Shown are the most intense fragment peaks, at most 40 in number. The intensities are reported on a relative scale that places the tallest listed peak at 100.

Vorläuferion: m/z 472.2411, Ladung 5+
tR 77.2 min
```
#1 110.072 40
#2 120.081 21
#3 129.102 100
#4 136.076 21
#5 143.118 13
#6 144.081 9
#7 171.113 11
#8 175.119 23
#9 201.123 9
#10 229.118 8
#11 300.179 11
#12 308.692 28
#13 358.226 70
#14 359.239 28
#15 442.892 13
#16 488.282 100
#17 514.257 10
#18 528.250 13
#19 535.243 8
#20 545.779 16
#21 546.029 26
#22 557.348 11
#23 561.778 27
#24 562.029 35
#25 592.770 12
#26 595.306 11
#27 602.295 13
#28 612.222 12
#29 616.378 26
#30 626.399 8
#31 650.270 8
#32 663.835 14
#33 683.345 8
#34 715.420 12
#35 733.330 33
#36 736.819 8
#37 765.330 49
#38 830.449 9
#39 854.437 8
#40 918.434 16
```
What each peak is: 110.072 -> immonium H, 143.118 -> a2, 171.113 -> b2, 175.119 -> y1, 300.179 -> y5-NH3^2+, 308.692 -> y5^2+, 358.226 -> y6^2+, 359.239 -> y3, 442.892 -> y11^3+, 488.282 -> y4, 595.306 -> y10^2+, 616.378 -> y5, 663.835 -> y11^2+, 854.437 -> b8-CH4SO, 918.434 -> b8
Rank 1: LGLM(ox)RDDTLHETEDVKEAIR, 90%
Modified residues: oxidation on M4; Calculated monoisotopic mass: 2356.1693 Da; Mass error: -0.1 ppm; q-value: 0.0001; Protein match: Cytochrome b-c1 complex subunit 7 (Uqcrb, Q9D855); Protein's organism: Mus musculus; Stretches of unproven order: L1-G2, L3-T8, E11-D14, A18-I19

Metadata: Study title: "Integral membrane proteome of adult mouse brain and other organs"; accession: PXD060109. The biological source of the sample is Mus musculus. The sample: genotype: wild type; material: bladder; extract: integral membrane fraction (carbonate-extracted); time: adult. The enzyme used for digestion was trypsin.